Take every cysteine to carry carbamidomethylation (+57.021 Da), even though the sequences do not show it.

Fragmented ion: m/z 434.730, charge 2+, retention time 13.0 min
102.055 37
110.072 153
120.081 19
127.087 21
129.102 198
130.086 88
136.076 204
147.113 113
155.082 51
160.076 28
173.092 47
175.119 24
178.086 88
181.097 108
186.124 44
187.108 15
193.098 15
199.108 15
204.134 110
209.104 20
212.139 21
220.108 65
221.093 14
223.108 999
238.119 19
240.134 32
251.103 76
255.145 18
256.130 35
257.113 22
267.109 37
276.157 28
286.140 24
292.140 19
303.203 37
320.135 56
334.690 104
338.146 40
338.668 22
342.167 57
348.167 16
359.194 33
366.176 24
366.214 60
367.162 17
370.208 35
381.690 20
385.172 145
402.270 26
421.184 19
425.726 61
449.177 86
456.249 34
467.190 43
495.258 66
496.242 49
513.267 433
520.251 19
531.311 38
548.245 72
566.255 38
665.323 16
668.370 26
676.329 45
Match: EAHEVVGK (0.99)
Formula: C37H61N11O13 | Calculated monoisotopic mass: 867.4450 Da | Intensity explained: 34% | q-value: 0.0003 | From protein: Argininosuccinate lyase (argH, A0A9Q3LF23) | Protein's organism: Bacillus amyloliquefaciens | Order not fixed by the main ion series: none
Fragment matches:
102.055 a1
110.072 Imm-H
129.102 y1-H2O
130.086 y1-NH3
147.113 y1
173.092 a2
186.124 y2-H2O
187.108 y2-NH3
204.134 y2
303.203 y3
320.135 b3-H2O
334.690 y6^2+
338.146 b3
348.167 internal HEV-H2O
366.176 internal HEV
370.208 y7^2+
402.270 y4
425.726 precursor-H2O^2+
449.177 b4-H2O
467.190 b4
531.311 y5
548.245 b5-H2O
566.255 b5
665.323 b6
668.370 y6

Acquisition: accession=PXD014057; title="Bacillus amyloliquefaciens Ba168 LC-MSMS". Sampled organism(s): Bacillus amyloliquefaciens. Experimental condition: strain: Ba168 (CGMCC 6462); material: culture supernatant proteins; medium: inorganic nitrogen medium (glucose, ammonium sulfate); time: 72 h; extract: ammonium sulfate precipitate, tryptic digest. Protease used: trypsin. Data acquired on Q Exactive.